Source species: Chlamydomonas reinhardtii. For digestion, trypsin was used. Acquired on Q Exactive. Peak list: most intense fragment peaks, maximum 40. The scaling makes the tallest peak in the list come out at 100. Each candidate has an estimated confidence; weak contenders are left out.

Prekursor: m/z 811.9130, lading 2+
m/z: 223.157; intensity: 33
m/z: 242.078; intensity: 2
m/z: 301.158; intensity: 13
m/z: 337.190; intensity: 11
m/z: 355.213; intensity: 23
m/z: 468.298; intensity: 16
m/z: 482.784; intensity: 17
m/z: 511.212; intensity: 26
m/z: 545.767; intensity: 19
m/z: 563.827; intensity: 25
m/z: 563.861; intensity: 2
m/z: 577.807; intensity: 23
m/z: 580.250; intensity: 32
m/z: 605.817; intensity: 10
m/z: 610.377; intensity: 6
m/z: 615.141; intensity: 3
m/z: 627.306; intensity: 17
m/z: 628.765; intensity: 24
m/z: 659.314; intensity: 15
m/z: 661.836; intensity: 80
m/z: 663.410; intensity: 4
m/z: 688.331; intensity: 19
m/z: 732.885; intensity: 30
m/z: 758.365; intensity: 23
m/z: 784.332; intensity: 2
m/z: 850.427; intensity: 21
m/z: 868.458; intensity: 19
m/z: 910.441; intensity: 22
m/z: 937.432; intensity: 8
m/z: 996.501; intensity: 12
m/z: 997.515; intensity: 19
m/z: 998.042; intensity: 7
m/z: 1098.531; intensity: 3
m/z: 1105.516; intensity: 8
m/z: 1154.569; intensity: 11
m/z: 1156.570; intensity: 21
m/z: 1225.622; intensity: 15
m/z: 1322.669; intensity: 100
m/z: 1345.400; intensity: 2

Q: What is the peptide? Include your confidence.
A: SAAAPASAEEQAALHAK (near certain, 99%)

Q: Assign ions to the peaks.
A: 355.21 y3; 468.30 y4; 610.38 y6; 996.50 y9; 1154.57 y11; 1225.62 y12; 1322.67 y13; 661.84 y13^2; 732.89 y15^2; 627.31 b8; 850.43 y8-17

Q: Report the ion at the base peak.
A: m/z 1322.669: y13, the last 13 residues (PASAEEQAALHAK), charge 1+.

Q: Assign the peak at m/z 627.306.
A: The ion b8 accounts for m/z 627.306: the first 8 residues (SAAAPASA), charge 1+.

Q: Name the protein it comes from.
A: Pentacotripeptide-repeat region of PRORP domain-containing protein (CHLRE_09g412150v5, A0A2K3DFQ8), residues 178 to 194.

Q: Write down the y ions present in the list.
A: y3, y4, y6, y9, y11, y12, y13 and y15.